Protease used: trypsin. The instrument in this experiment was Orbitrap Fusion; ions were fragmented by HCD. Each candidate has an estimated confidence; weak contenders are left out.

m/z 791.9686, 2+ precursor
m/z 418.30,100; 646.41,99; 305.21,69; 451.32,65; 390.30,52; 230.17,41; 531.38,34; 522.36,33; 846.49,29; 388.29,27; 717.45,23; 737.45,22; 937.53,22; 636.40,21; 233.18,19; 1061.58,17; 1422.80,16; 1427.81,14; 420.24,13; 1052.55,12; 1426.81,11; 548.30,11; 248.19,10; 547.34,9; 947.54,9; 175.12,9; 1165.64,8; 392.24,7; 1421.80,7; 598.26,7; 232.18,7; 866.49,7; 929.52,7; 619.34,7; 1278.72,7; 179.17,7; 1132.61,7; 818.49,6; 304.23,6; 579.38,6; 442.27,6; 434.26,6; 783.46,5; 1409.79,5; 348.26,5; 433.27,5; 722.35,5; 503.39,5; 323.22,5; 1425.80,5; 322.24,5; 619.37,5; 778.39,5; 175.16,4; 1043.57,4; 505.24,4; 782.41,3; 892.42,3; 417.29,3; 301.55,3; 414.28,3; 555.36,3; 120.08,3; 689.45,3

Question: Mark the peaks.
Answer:
451.32  y1 +K[TMTpro]
522.36  y2 +A
636.40  y3 +N
737.45  y4 +T
866.49  y5 +E
937.53  y6 +A
1052.55  y7 +D
1165.64  y8 +I
418.30  b1 +[TMTpro]-L
531.38  b2 +I
646.41  b3 +D
717.45  b4 +A
846.49  b5 +E
947.54  b6 +T
1061.58  b7 +N
1132.61  b8 +A
619.37  y3-NH3
929.52  b6-H2O
1043.57  b7-H2O
390.30  a1
503.39  a2
689.45  a4
818.49  a5
305.21  whole tag

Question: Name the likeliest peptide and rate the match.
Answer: [TMTpro]-LIDAETNAK[TMTpro] [firm, 99%]